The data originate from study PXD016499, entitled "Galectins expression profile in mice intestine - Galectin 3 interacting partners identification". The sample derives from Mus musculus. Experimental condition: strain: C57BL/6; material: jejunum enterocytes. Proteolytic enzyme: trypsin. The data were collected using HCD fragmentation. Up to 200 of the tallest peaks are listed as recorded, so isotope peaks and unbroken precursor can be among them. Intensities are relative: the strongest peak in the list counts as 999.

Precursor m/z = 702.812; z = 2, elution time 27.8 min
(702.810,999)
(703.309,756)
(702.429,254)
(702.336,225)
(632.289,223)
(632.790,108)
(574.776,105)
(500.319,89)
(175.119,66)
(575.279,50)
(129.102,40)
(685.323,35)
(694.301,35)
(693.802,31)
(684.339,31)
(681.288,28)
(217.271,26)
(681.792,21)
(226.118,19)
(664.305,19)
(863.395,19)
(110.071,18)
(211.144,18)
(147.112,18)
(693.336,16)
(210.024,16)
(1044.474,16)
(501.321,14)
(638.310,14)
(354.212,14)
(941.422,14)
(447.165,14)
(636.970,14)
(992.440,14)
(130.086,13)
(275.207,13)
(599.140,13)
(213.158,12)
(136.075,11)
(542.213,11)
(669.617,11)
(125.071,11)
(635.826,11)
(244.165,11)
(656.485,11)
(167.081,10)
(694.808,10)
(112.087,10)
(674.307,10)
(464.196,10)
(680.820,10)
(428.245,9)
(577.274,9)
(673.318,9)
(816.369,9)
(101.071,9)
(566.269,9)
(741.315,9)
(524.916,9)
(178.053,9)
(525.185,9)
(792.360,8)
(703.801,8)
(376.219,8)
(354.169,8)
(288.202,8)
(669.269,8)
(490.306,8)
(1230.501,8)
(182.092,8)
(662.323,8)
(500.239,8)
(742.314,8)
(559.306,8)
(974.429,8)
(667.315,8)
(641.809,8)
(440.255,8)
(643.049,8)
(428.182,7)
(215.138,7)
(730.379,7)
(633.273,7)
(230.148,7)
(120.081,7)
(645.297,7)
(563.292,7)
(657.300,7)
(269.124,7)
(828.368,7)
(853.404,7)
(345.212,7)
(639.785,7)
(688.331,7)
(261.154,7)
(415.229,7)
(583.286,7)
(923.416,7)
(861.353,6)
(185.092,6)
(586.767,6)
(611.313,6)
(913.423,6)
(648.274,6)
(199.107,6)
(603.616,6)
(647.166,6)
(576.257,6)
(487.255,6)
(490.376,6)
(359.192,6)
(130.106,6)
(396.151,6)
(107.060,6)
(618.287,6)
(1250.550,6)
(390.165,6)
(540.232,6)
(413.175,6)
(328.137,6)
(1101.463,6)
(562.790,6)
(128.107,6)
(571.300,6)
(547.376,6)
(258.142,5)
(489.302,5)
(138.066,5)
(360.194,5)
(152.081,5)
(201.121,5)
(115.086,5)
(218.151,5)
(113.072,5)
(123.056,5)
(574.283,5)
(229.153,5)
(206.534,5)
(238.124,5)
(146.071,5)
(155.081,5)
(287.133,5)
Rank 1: (+26.02)-DDREAQSIC(+57.02)ER (80%) / something unlisted (20%)
Measured neutral mass: 1403.609 Da
Fragment matches:
| m/z | ion |
|---|---|
| 702.810 | parent^2 |
| 703.309 | parent^2 M+1 |
| 632.289 | y10^2 |
| 632.790 | y10^2 M+1 |
| 574.776 | y9^2 |
| 175.119 | y1 |
| 575.279 | y9^2 M+1 |
| 694.301 | parent-NH3^2 |
| 693.802 | parent-H2O^2 |
| 664.305 | y5 |
| 863.395 | y7 |
| 941.422 | b8 |
| 447.165 | y3-NH3 |
| 992.440 | y8 |
| 542.213 | b4 |
| 694.808 | parent-NH3^2 M+1 |
| 112.087 | immonium R-NH3 |
| 464.196 | y3 |
| 577.274 | y4 |
| 101.071 | immonium Q |
| 566.269 | y9-NH3^2 |
| 741.315 | b6 |
| 525.185 | b4-NH3 |
| 792.360 | y6 |
| 1230.501 | b10 |
| 742.314 | b6 M+1 |
| 974.429 | y8-H2O |
| 923.416 | b8-H2O |
| 396.151 | b3-NH3 |
| 413.175 | b3 |
| 1101.463 | b9 |
| 201.121 | int SI |
| 287.133 | y2-NH3 |